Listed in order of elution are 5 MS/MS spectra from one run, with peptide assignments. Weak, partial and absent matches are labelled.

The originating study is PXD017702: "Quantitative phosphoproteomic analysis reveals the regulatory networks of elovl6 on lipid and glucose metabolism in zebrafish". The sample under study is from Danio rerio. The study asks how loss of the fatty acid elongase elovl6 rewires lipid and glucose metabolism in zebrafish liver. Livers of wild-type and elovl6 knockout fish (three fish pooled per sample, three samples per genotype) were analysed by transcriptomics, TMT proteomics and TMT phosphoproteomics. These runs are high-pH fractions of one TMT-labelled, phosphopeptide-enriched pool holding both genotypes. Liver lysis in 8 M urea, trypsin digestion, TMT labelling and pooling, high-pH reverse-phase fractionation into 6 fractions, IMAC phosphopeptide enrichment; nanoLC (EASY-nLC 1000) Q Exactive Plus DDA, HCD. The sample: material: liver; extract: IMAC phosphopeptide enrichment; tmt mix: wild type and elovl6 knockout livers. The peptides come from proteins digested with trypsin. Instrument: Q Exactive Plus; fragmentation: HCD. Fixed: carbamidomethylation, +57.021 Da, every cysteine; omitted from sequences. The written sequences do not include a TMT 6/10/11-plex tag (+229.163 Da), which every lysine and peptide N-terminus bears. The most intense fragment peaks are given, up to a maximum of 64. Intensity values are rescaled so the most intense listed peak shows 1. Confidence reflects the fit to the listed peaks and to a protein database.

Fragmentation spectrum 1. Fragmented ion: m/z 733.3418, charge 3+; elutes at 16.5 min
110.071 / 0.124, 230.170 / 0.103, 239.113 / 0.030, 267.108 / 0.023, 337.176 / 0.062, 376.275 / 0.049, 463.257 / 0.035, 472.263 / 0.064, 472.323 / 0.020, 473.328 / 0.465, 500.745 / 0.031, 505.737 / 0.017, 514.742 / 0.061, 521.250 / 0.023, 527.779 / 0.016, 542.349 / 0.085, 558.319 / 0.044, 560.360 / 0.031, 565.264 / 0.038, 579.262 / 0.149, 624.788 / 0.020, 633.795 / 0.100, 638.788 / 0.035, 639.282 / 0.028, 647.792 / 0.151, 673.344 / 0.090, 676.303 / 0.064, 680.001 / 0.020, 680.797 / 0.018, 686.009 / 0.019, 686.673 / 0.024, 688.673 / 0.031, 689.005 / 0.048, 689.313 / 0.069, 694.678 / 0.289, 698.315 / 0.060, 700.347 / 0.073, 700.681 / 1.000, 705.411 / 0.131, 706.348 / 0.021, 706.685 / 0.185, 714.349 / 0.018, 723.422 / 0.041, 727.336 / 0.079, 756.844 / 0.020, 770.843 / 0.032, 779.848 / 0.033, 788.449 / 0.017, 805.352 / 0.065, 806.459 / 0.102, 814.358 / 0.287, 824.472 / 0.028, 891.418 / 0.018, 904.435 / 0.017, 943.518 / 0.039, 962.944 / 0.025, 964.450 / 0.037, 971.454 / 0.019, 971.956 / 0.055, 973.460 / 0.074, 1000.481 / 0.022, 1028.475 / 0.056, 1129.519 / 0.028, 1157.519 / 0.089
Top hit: GRDDMSHEHTYS[+79.9663]PK, 0.75 / GRDDMSHEHT[+79.9663]YSPK, 0.25
Positional isomers that this scan does not fully resolve.
From protein: Terminal uridylyltransferase 7 (tut7, A0AC58JMP8)
Location: 30-43
Assignments for the leading candidate:
110.071 / 0.124 "H immonium", 230.170 / 0.103 "intact tag", 239.113 / 0.030 "internal HT", 267.108 / 0.023 "internal HE", 337.176 / 0.062 "b(4)^2+", 376.275 / 0.049 "y(1)", 463.257 / 0.035 "unknown", 472.263 / 0.064 "y(6)-H3PO4^2+", 472.323 / 0.020 "unknown", 473.328 / 0.465 "y(2)", 500.745 / 0.031 "unknown", 505.737 / 0.017 "b(7)-H2O^2+", 514.742 / 0.061 "b(7)^2+", 521.250 / 0.023 "y(6)^2+", 527.779 / 0.016 "unknown", 542.349 / 0.085 "y(3)-H3PO4", 558.319 / 0.044 "b(3)", 560.360 / 0.031 "unknown", 565.264 / 0.038 "unknown", 579.262 / 0.149 "b(8)^2+", 624.788 / 0.020 "unknown", 633.795 / 0.100 "unknown", 638.788 / 0.035 "b(9)-H2O^2+", 639.282 / 0.028 "b(9)-NH3^2+", 647.792 / 0.151 "b(9)^2+", 673.344 / 0.090 "b(4)", 676.303 / 0.064 "unknown", 680.001 / 0.020 "unknown", 680.797 / 0.018 "unknown", 686.009 / 0.019 "unknown", 686.673 / 0.024 "unknown", 688.673 / 0.031 "unknown", 689.005 / 0.048 "unknown", 689.313 / 0.069 "b(10)-H2O^2+", 694.678 / 0.289 "unknown", 698.315 / 0.060 "b(10)^2+", 700.347 / 0.073 "unknown", 700.681 / 1.000 "parent-H3PO4^3+", 705.411 / 0.131 "y(4)-H3PO4", 706.348 / 0.021 "unknown", 706.685 / 0.185 "unknown", 714.349 / 0.018 "y(10)-H3PO4^2+", 723.422 / 0.041 "unknown", 727.336 / 0.079 "parent-H2O^3+", 756.844 / 0.020 "unknown", 770.843 / 0.032 "b(11)-H2O^2+", 779.848 / 0.033 "b(11)^2+", 788.449 / 0.017 "unknown", 805.352 / 0.065 "unknown", 806.459 / 0.102 "y(5)-H3PO4", 814.358 / 0.287 "b(12)-H3PO4^2+", 824.472 / 0.028 "unknown", 891.418 / 0.018 "b(6)", 904.435 / 0.017 "y(5)", 943.518 / 0.039 "y(6)-H3PO4", 962.944 / 0.025 "unknown", 964.450 / 0.037 "unknown", 971.454 / 0.019 "unknown", 971.956 / 0.055 "unknown", 973.460 / 0.074 "unknown", 1000.481 / 0.022 "a(7)", 1028.475 / 0.056 "b(7)", 1129.519 / 0.028 "a(8)", 1157.519 / 0.089 "b(8)"

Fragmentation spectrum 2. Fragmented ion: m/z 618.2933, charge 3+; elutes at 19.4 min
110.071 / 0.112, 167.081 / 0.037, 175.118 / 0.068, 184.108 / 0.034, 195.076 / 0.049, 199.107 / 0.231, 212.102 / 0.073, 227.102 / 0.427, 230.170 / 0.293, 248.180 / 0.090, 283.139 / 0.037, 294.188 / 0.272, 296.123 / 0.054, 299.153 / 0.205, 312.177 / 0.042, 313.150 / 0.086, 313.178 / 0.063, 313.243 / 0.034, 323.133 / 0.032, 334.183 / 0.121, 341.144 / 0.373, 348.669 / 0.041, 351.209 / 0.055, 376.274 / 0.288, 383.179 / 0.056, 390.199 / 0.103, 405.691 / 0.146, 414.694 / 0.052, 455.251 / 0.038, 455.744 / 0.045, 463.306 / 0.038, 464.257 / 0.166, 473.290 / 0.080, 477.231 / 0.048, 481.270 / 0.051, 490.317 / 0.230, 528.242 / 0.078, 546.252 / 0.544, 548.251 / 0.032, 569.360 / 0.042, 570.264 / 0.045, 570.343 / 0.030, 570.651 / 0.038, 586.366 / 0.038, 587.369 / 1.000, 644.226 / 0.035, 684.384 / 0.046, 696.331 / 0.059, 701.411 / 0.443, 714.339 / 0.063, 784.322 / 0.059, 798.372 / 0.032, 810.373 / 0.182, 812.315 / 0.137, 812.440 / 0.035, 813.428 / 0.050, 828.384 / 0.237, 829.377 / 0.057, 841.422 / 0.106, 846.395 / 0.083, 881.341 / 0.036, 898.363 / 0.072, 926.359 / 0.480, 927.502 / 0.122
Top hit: CSS[+79.9663]PANPENPNK, 0.98
Theoretical neutral mass: 1851.8592 Da
From protein: Serine/threonine-protein phosphatase 6 regulatory subunit 2 isoform X1 (ppp6r2b, A0AC58HWN3)
Location: 740-751
Assignments:
110.071 / 0.112 "unknown", 167.081 / 0.037 "unknown", 175.118 / 0.068 "unknown", 184.108 / 0.034 "internal NP-CO", 195.076 / 0.049 "unknown", 199.107 / 0.231 "internal PE-CO", 212.102 / 0.073 "internal NP", 227.102 / 0.427 "internal PE", 230.170 / 0.293 "intact tag", 248.180 / 0.090 "unknown", 283.139 / 0.037 "internal PAN", 294.188 / 0.272 "y(3)^2+", 296.123 / 0.054 "unknown", 299.153 / 0.205 "unknown", 312.177 / 0.042 "unknown", 313.150 / 0.086 "unknown", 313.178 / 0.063 "unknown", 313.243 / 0.034 "unknown", 323.133 / 0.032 "internal NPE-H2O", 334.183 / 0.121 "unknown", 341.144 / 0.373 "internal NPE", 348.669 / 0.041 "unknown", 351.209 / 0.055 "y(4)^2+", 376.274 / 0.288 "y(1)", 383.179 / 0.056 "unknown", 390.199 / 0.103 "b(1)", 405.691 / 0.146 "unknown", 414.694 / 0.052 "unknown", 455.251 / 0.038 "y(6)-H2O^2+", 455.744 / 0.045 "y(6)-NH3^2+", 463.306 / 0.038 "unknown", 464.257 / 0.166 "y(6)^2+", 473.290 / 0.080 "y(2)-NH3", 477.231 / 0.048 "b(2)", 481.270 / 0.051 "unknown", 490.317 / 0.230 "y(2)", 528.242 / 0.078 "unknown", 546.252 / 0.544 "b(3)-H3PO4", 548.251 / 0.032 "unknown", 569.360 / 0.042 "y(3)-H2O", 570.264 / 0.045 "unknown", 570.343 / 0.030 "y(3)-NH3", 570.651 / 0.038 "unknown", 586.366 / 0.038 "unknown", 587.369 / 1.000 "y(3)", 644.226 / 0.035 "b(3)", 684.384 / 0.046 "y(4)-NH3", 696.331 / 0.059 "unknown", 701.411 / 0.443 "y(4)", 714.339 / 0.063 "b(5)-H3PO4", 784.322 / 0.059 "a(5)", 798.372 / 0.032 "unknown", 810.373 / 0.182 "unknown", 812.315 / 0.137 "b(5)", 812.440 / 0.035 "y(5)-H2O", 813.428 / 0.050 "y(5)-NH3", 828.384 / 0.237 "b(6)-H3PO4", 829.377 / 0.057 "unknown", 841.422 / 0.106 "unknown", 846.395 / 0.083 "unknown", 881.341 / 0.036 "unknown", 898.363 / 0.072 "a(6)", 926.359 / 0.480 "b(6)", 927.502 / 0.122 "y(6)"

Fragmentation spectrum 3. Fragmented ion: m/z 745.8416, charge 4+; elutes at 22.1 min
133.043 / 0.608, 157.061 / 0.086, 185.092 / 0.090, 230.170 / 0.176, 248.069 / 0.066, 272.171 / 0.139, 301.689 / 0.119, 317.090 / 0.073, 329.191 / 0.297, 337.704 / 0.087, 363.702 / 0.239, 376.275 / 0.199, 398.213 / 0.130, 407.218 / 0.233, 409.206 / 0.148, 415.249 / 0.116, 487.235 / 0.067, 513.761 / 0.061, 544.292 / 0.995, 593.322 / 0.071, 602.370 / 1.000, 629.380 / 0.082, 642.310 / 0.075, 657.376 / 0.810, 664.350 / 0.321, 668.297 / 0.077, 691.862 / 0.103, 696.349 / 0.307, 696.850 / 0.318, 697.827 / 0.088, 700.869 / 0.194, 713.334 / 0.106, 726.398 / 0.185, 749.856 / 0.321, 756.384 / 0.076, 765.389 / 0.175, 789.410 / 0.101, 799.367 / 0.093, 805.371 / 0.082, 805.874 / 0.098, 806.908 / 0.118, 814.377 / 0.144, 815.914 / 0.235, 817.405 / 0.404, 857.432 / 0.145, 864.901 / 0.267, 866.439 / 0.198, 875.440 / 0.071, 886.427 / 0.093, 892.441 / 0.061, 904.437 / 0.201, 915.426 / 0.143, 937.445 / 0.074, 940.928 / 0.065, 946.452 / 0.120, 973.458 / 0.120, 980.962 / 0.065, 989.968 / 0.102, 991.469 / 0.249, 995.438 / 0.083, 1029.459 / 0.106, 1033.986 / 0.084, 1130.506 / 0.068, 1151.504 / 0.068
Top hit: GGAELCSSCTTESQEQRST[+79.9663]PEK, 0.65 / GGAELCSSCTTESQEQRS[+79.9663]TPEK, 0.35
Positional isomers that this scan does not fully resolve.
Assignments for the leading candidate:
133.043 / 0.608 "C(cam) immonium", 157.061 / 0.086 "unknown", 185.092 / 0.090 "unknown", 230.170 / 0.176 "intact tag", 248.069 / 0.066 "internal CS", 272.171 / 0.139 "unknown", 301.689 / 0.119 "y(3)^2+", 317.090 / 0.073 "unknown", 329.191 / 0.297 "unknown", 337.704 / 0.087 "unknown", 363.702 / 0.239 "unknown", 376.275 / 0.199 "y(1)", 398.213 / 0.130 "unknown", 407.218 / 0.233 "unknown", 409.206 / 0.148 "unknown", 415.249 / 0.116 "b(3)", 487.235 / 0.067 "unknown", 513.761 / 0.061 "y(6)^2+", 544.292 / 0.995 "b(4)", 593.322 / 0.071 "y(8)-H3PO4^2+", 602.370 / 1.000 "y(3)", 629.380 / 0.082 "a(5)", 642.310 / 0.075 "y(8)^2+", 657.376 / 0.810 "b(5)", 664.350 / 0.321 "unknown", 668.297 / 0.077 "unknown", 691.862 / 0.103 "unknown", 696.349 / 0.307 "unknown", 696.850 / 0.318 "unknown", 697.827 / 0.088 "y(9)-NH3^2+", 700.869 / 0.194 "y(10)-H3PO4^2+", 713.334 / 0.106 "unknown", 726.398 / 0.185 "unknown", 749.856 / 0.321 "y(10)^2+", 756.384 / 0.076 "unknown", 765.389 / 0.175 "unknown", 789.410 / 0.101 "a(6)", 799.367 / 0.093 "unknown", 805.371 / 0.082 "y(11)-H2O^2+", 805.874 / 0.098 "y(11)-H2O^2+ M+1", 806.908 / 0.118 "unknown", 814.377 / 0.144 "y(11)^2+", 815.914 / 0.235 "y(12)-H3PO4^2+", 817.405 / 0.404 "b(6)", 857.432 / 0.145 "unknown", 864.901 / 0.267 "y(12)^2+", 866.439 / 0.198 "y(13)-H3PO4^2+", 875.440 / 0.071 "unknown", 886.427 / 0.093 "b(7)-H2O", 892.441 / 0.061 "unknown", 904.437 / 0.201 "b(7)", 915.426 / 0.143 "y(13)^2+", 937.445 / 0.074 "unknown", 940.928 / 0.065 "unknown", 946.452 / 0.120 "y(14)-H3PO4^2+", 973.458 / 0.120 "b(8)-H2O", 980.962 / 0.065 "unknown", 989.968 / 0.102 "y(15)-H3PO4^2+", 991.469 / 0.249 "b(8)", 995.438 / 0.083 "y(14)^2+", 1029.459 / 0.106 "unknown", 1033.986 / 0.084 "unknown", 1130.506 / 0.068 "unknown", 1151.504 / 0.068 "b(9)"

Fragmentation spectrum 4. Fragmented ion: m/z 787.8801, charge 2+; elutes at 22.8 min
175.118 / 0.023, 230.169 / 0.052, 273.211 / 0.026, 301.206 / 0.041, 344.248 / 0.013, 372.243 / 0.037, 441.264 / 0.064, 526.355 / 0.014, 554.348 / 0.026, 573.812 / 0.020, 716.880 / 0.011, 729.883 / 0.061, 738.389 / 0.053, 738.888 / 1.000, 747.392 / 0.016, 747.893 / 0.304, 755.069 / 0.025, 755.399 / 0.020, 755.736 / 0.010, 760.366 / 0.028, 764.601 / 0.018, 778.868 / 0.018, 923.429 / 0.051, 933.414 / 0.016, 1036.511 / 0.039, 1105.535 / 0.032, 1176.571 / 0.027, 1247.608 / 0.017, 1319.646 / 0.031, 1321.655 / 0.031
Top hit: AAS[+79.9663]IYGGAGGQGTR, 0.90
Theoretical neutral mass: 1573.7453 Da
Assignments:
175.118 / 0.023 "y(1)", 230.169 / 0.052 "intact tag", 273.211 / 0.026 "a(1)", 301.206 / 0.041 "b(1)", 344.248 / 0.013 "a(2)", 372.243 / 0.037 "b(2)", 441.264 / 0.064 "b(3)-H3PO4", 526.355 / 0.014 "unknown", 554.348 / 0.026 "b(4)-H3PO4", 573.812 / 0.020 "unknown", 716.880 / 0.011 "unknown", 729.883 / 0.061 "unknown", 738.389 / 0.053 "unknown", 738.888 / 1.000 "parent-H3PO4^2+", 747.392 / 0.016 "unknown", 747.893 / 0.304 "unknown", 755.069 / 0.025 "unknown", 755.399 / 0.020 "unknown", 755.736 / 0.010 "unknown", 760.366 / 0.028 "y(9)", 764.601 / 0.018 "unknown", 778.868 / 0.018 "parent-H2O^2+", 923.429 / 0.051 "y(10)", 933.414 / 0.016 "unknown", 1036.511 / 0.039 "y(11)", 1105.535 / 0.032 "y(12)-H3PO4", 1176.571 / 0.027 "y(13)-H3PO4", 1247.608 / 0.017 "unknown", 1319.646 / 0.031 "unknown", 1321.655 / 0.031 "unknown"

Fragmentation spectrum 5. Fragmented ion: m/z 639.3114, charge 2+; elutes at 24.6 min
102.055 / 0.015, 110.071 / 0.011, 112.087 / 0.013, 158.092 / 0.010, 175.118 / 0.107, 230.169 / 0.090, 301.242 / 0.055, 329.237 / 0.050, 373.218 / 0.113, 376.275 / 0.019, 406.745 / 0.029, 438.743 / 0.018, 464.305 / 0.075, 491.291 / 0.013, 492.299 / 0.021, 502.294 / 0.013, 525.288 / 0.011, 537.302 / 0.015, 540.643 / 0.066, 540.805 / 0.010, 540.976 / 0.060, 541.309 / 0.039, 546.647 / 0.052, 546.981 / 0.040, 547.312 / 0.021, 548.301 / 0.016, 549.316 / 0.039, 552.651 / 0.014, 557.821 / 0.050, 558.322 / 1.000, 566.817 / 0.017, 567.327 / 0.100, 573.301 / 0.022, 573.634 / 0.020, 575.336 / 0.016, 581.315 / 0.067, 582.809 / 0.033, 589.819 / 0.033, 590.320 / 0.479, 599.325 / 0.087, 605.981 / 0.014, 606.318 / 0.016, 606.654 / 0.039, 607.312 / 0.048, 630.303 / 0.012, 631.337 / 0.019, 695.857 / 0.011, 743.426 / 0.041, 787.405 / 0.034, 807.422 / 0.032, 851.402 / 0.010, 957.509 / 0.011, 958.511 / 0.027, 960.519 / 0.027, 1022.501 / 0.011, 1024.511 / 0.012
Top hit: VYM[+15.9949]VS[+79.9663]PTR, 0.98
Theoretical neutral mass: 1276.6090 Da
From protein: Mitotic interactor and substrate of PLK1 isoform X1 (misp, A0A0R4IHS7)
Location: 202-209
Assignments:
102.055 / 0.015 "unknown", 110.071 / 0.011 "unknown", 112.087 / 0.013 "R-NH3 immonium", 158.092 / 0.010 "y(1)-NH3", 175.118 / 0.107 "y(1)", 230.169 / 0.090 "intact tag", 301.242 / 0.055 "a(1)", 329.237 / 0.050 "b(1)", 373.218 / 0.113 "y(3)", 376.275 / 0.019 "unknown", 406.745 / 0.029 "unknown", 438.743 / 0.018 "unknown", 464.305 / 0.075 "a(2)", 491.291 / 0.013 "unknown", 492.299 / 0.021 "b(2)", 502.294 / 0.013 "unknown", 525.288 / 0.011 "unknown", 537.302 / 0.015 "unknown", 540.643 / 0.066 "unknown", 540.805 / 0.010 "unknown", 540.976 / 0.060 "unknown", 541.309 / 0.039 "y(5)-H3PO4", 546.647 / 0.052 "unknown", 546.981 / 0.040 "unknown", 547.312 / 0.021 "unknown", 548.301 / 0.016 "unknown", 549.316 / 0.039 "unknown", 552.651 / 0.014 "unknown", 557.821 / 0.050 "unknown", 558.322 / 1.000 "unknown", 566.817 / 0.017 "unknown", 567.327 / 0.100 "unknown", 573.301 / 0.022 "unknown", 573.634 / 0.020 "unknown", 575.336 / 0.016 "b(3)-CH4SO", 581.315 / 0.067 "unknown", 582.809 / 0.033 "unknown", 589.819 / 0.033 "unknown", 590.320 / 0.479 "parent-H3PO4^2+", 599.325 / 0.087 "unknown", 605.981 / 0.014 "unknown", 606.318 / 0.016 "unknown", 606.654 / 0.039 "unknown", 607.312 / 0.048 "parent-CH4SO^2+", 630.303 / 0.012 "parent-H2O^2+", 631.337 / 0.019 "unknown", 695.857 / 0.011 "unknown", 743.426 / 0.041 "unknown", 787.405 / 0.034 "unknown", 807.422 / 0.032 "b(5)-H3PO4", 851.402 / 0.010 "y(7)-H3PO4", 957.509 / 0.011 "unknown", 958.511 / 0.027 "unknown", 960.519 / 0.027 "unknown", 1022.501 / 0.011 "unknown", 1024.511 / 0.012 "unknown"